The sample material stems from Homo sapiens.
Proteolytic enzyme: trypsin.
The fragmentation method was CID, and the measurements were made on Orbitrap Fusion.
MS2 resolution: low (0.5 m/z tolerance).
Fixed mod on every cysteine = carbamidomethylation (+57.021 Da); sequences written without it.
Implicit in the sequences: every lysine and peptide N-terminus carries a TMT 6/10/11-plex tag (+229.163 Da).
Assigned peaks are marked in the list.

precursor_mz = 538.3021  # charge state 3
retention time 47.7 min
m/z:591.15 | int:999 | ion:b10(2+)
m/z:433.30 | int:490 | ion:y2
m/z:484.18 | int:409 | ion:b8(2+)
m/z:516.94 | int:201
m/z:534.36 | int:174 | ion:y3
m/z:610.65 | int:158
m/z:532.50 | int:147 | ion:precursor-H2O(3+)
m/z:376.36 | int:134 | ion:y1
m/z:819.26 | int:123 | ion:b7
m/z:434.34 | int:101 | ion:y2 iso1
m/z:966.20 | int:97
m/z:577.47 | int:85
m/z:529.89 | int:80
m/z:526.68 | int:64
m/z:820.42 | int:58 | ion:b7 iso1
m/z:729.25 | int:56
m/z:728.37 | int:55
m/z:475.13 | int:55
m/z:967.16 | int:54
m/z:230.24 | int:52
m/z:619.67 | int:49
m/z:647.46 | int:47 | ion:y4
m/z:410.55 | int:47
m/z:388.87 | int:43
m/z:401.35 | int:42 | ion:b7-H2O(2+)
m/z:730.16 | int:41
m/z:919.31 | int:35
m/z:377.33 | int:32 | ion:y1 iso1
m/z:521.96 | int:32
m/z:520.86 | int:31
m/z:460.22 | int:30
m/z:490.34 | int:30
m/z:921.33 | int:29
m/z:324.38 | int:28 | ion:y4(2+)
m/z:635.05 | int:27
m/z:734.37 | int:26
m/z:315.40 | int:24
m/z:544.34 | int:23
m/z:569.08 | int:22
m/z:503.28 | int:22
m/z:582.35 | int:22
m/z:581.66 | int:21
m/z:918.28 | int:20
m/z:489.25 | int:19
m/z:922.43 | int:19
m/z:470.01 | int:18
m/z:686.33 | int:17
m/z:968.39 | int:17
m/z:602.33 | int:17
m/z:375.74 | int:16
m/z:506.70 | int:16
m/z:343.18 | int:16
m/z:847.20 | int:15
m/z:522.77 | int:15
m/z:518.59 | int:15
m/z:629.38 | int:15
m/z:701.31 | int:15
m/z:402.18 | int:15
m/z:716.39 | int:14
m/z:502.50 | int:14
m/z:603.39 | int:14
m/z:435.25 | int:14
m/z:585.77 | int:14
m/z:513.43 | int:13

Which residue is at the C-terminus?
Residue: lysine (K).

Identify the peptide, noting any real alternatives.
* ASGGTSEFITGK (near certain, 99%)

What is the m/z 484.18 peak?
The peak at m/z 484.18 belongs to b8(2+), i.e. the first 8 residues (ASGGTSEF), charge 2+.

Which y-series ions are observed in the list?
y1, y2, y3 and y4.

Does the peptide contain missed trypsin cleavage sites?
Zero.

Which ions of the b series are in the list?
b7, b8 and b10.